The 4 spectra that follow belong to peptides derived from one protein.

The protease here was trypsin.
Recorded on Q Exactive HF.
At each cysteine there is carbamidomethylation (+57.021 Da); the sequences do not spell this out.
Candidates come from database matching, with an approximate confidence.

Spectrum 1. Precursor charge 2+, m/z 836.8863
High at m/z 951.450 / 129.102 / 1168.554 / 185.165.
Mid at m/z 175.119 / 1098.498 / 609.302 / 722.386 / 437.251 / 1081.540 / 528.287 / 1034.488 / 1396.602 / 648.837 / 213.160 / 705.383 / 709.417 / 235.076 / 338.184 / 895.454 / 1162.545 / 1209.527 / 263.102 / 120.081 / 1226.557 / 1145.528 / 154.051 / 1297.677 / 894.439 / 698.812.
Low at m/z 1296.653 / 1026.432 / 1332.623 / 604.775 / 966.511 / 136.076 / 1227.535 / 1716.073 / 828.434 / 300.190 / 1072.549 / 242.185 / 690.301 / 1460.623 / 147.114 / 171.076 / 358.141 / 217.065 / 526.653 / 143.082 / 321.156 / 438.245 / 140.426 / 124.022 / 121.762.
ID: VISM(+15.99)QM(+15.99)GGDLGDVYR - confident
What each peak is:
136.076	imm. Y
175.119	y_1
185.165	a_2
213.160	b_2
217.065	SM(+15.99)-H2O internal
235.076	SM(+15.99) internal
300.190	b_3
321.156	y_2-NH3
338.184	y_2
437.251	y_3
604.775	y_11-H2O²⁺
609.302	y_5
722.386	y_6
894.439	y_8
951.450	y_9
1034.488	y_10-CH4SO
1098.498	y_10
1209.527	y_11-NH3
1226.557	y_11
1460.623	y_13

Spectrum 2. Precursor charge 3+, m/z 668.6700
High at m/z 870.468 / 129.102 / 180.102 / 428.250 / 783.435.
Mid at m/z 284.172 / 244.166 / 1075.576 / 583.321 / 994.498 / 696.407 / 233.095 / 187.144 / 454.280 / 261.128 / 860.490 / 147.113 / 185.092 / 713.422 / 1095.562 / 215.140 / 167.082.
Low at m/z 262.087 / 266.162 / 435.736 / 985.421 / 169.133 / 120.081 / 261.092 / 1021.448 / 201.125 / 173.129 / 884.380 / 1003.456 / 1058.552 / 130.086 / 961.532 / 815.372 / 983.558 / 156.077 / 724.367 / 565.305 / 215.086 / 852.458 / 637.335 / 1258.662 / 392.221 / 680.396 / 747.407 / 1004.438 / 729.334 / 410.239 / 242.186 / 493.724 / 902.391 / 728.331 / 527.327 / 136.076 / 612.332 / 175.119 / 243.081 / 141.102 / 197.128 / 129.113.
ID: EMEEKVSSTLSSLEGIHK - confident
What each peak is:
129.102	y_1-H2O
130.086	y_1-NH3
147.113	y_1
233.095	a_2
243.081	b_2-H2O
261.092	b_2
266.162	y_2-H2O
284.172	y_2
392.221	y_7²⁺
435.736	y_8²⁺
454.280	y_4
565.305	y_5-H2O
583.321	y_5
696.407	y_6
728.331	b_6-H2O
783.435	y_7
815.372	b_7-H2O
852.458	y_8-H2O
870.468	y_8
902.391	b_8-H2O
983.558	y_9
1003.456	b_9-H2O
1004.438	b_9-NH3
1021.448	b_9
1258.662	y_12
Probably mixed in: IM(+15.99)NTFSVVPSPK, charge 2, m/z 668.35; its peaks: y_2 244.166, b_2 261.128, y_4 428.250, y_7 713.422, y_8 860.490, y_9 961.532, y_10 1075.576

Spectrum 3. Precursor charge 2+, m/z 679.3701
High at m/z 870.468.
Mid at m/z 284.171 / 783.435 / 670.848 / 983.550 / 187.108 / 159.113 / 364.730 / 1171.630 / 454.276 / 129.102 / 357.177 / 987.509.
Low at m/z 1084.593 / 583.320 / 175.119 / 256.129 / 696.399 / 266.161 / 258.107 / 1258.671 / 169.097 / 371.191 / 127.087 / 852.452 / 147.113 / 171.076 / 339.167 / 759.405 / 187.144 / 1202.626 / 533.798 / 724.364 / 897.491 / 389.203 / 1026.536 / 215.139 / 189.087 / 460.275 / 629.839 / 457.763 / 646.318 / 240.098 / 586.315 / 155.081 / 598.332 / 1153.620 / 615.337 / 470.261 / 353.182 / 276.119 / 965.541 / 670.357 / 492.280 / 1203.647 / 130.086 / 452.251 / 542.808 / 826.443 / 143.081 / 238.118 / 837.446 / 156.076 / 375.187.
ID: VSSTLSSLEGIHK - confident
What each peak is:
129.102	y_1-H2O
130.086	y_1-NH3
147.113	y_1
159.113	a_2
169.097	b_2-H2O
171.076	ST-H2O internal
187.108	b_2
187.144	TL-CO internal
189.087	ST internal
215.139	TL internal
256.129	b_3-H2O
258.107	SST-H2O internal
266.161	y_2-H2O
276.119	SST internal
284.171	y_2
357.177	b_4-H2O
375.187	b_4
389.203	SSTL internal
454.276	y_4
470.261	b_5-H2O
492.280	y_9²⁺
533.798	y_10-H2O²⁺
542.808	y_10²⁺
583.320	y_5
586.315	y_11²⁺
629.839	y_12²⁺
670.357	prec-H2O²⁺
670.848	prec-NH3²⁺
696.399	y_6
783.435	y_7
852.452	y_8-H2O
870.468	y_8
965.541	y_9-H2O
983.550	y_9
1084.593	y_10
1153.620	y_11-H2O
1171.630	y_11
1258.671	y_12

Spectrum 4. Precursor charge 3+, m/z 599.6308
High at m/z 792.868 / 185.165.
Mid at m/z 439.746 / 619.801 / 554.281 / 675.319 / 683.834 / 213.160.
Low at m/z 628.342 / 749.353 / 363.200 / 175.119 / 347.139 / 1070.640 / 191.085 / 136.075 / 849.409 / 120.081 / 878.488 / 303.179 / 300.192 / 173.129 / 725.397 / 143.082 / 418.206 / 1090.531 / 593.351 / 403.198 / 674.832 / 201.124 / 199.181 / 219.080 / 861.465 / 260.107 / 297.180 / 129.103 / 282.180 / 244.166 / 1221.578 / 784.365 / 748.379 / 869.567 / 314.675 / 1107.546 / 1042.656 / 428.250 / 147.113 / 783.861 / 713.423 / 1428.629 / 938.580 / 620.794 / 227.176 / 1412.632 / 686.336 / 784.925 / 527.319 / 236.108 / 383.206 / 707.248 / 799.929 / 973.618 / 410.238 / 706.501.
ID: VISMQMGGDLGDVYRR - confident
What each peak is:
136.075	imm. Y
173.129	IS-CO internal
175.119	y_1
185.165	a_2
191.085	SM-CO internal
201.124	IS internal
213.160	b_2
219.080	SM internal
260.107	MQ internal
282.180	b_3-H2O
297.180	y_4²⁺
300.192	b_3
347.139	SMQ internal
383.206	y_6²⁺
439.746	y_7²⁺
554.281	y_10²⁺
593.351	y_4
619.801	y_11²⁺
674.832	y_12-H2O²⁺
675.319	y_12-NH3²⁺
683.834	y_12²⁺
748.379	y_6-NH3
749.353	y_13²⁺
783.861	y_14-H2O²⁺
784.365	y_14-H2O²⁺ 13C
792.868	y_14²⁺
849.409	y_15²⁺
861.465	y_7-NH3
878.488	y_7
1090.531	y_10-NH3
1107.546	y_10
1221.578	y_11-NH3

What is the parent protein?
arginine kinase (AK, A0A4Y5WQE3).

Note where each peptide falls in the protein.
EMEEKVSSTLSSLEGIHK (4-21), VSSTLSSLEGIHK (9-21), VISMQMGGDLGDVYR (87-101), VISMQMGGDLGDVYRR (87-102).

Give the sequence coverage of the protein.
The peptides include 34 of the 137 residues of the protein (25%).